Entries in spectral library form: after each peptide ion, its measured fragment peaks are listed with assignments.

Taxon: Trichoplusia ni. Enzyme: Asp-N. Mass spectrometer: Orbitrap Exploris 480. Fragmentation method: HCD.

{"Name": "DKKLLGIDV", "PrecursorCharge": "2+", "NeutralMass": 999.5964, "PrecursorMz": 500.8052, "ions": [[120.081, 196], [129.102, 512], [143.118, 176, "internal LG-CO"], [155.118, 77], [171.113, 127, "internal LG"], [173.092, 88], [183.149, 207], [187.108, 409], [197.165, 38], [198.076, 133], [199.181, 38], [201.124, 47, "internal ID-CO"], [209.093, 74], [211.144, 45], [213.088, 59], [215.103, 191, "y2-H2O"], [226.119, 165, "b2-H2O"], [229.118, 79, "internal ID"], [233.113, 999, "y2"], [244.129, 111, "b2"], [284.198, 53, "internal LLG"], [285.703, 47], [286.140, 119, "internal GID"], [313.242, 42], [314.214, 54], [319.734, 50], [341.183, 50], [354.215, 37, "b3-H2O"], [369.286, 36], [370.755, 568], [372.225, 84, "b3"], [384.753, 114, "b7++"], [399.224, 65, "internal LGID"], [414.237, 39], [428.271, 52], [442.266, 357, "b8++"], [443.295, 58, "y8++"], [443.736, 273], [451.270, 73], [461.742, 69], [467.297, 79, "b4-H2O"], [485.308, 170, "b4"], [492.296, 37, "precursor-NH3++"], [524.321, 38], [525.376, 120], [527.319, 46], [542.331, 36], [580.383, 45, "b5-H2O"], [598.393, 210, "b5"], [637.401, 62, "b6-H2O"], [640.404, 120], [653.471, 57], [655.415, 326, "b6"], [674.384, 140], [740.507, 76, "a7"], [750.488, 80, "b7-H2O"], [757.482, 167, "y7"], [768.499, 384, "b7"], [770.442, 103], [789.411, 255], [883.524, 191, "b8"], [886.463, 109], [901.535, 39], [922.481, 237]]}
Estimated confidence: 99%